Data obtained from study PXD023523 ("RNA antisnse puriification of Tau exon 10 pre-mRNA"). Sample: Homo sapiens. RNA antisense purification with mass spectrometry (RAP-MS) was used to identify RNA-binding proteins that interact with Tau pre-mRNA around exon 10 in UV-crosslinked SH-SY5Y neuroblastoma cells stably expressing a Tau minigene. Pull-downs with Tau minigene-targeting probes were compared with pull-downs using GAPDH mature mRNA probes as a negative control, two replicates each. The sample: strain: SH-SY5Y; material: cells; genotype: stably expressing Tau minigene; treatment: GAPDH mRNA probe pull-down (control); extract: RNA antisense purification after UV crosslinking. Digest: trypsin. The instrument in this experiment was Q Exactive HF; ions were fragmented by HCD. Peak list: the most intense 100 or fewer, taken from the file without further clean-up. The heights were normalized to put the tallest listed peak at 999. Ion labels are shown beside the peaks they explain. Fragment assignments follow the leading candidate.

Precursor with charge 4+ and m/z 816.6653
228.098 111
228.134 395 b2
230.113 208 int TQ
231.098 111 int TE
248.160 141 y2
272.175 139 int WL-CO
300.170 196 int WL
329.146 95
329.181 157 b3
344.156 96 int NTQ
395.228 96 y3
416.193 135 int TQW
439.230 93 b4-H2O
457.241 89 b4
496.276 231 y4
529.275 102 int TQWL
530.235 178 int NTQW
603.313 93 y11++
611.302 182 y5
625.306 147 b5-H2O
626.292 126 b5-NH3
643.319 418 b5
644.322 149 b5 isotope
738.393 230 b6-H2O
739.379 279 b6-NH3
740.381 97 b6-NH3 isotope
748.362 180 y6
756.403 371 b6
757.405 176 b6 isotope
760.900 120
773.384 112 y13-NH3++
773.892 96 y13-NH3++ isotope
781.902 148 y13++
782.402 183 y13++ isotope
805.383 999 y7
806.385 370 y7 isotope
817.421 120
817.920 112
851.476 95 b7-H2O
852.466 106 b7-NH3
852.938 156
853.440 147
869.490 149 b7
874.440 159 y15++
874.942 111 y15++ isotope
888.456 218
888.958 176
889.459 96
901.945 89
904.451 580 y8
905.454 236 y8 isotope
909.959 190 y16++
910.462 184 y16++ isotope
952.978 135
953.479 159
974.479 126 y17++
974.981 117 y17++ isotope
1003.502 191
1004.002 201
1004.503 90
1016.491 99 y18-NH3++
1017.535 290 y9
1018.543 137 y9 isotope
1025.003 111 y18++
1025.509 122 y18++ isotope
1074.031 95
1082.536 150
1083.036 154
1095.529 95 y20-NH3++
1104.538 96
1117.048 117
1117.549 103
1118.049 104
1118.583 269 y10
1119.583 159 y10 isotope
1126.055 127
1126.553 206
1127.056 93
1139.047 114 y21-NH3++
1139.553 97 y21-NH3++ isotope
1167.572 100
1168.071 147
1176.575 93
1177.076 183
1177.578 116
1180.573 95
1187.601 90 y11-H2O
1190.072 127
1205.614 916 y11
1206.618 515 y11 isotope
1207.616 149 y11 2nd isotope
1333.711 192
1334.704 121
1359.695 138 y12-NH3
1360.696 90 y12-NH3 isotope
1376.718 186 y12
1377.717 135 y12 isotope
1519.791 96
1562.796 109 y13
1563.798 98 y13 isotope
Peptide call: INTQWLLTSGTTEANAWK(+43.01)STLVGHDTFTK (85%)
Mods: carbamylation on K18
Monoisotopic mass: 3262.6259 Da
Error: +1.9 ppm
Explained intensity: 73%
Bond coverage: 22 of 28
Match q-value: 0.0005
Species: Streptomyces avidinii
Order not fixed by the main ion series: I1-N2, T8-T11, N15-A16, T28-K29